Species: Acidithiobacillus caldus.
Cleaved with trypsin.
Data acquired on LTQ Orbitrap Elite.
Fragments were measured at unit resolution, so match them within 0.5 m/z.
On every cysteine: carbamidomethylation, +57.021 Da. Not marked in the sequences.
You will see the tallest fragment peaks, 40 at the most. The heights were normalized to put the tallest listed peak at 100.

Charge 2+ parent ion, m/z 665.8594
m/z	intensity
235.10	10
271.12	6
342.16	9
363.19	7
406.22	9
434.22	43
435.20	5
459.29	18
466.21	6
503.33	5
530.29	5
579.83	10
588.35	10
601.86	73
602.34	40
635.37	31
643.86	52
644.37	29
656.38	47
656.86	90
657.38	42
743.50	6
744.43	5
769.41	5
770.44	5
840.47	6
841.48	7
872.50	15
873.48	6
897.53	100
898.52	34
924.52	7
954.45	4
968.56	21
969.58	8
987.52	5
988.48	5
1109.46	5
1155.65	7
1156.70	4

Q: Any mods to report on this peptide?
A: The answer is no.

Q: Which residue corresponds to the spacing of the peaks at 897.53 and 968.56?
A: The gap is 71.03, which matches alanine (A), residue mass 71.04.

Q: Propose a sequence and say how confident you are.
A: GAPHAPLVEPQSK [almost certain]

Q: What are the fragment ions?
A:
y8	897.53
p-18^2	656.86
y11^2	601.86
b5	434.22
y8 iso1	898.52
b7	644.37
y9	968.56
y4	459.29
b9	872.50
y5	588.35
a5	406.22
b10	969.58
b4	363.19
b9 iso1	873.48
b8	743.50
a6	503.33
b5 iso1	435.20

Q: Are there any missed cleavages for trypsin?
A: Missed cleavages: none.

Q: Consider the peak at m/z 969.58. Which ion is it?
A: m/z 969.58 represents b10, namely the first 10 residues (GAPHAPLVEP), charge 1+.

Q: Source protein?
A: Large ribosomal subunit protein uL2 (rplB, A0A1E7YR22), residues 27 to 39.

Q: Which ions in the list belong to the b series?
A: b4, b5, b7, b8, b9 and b10.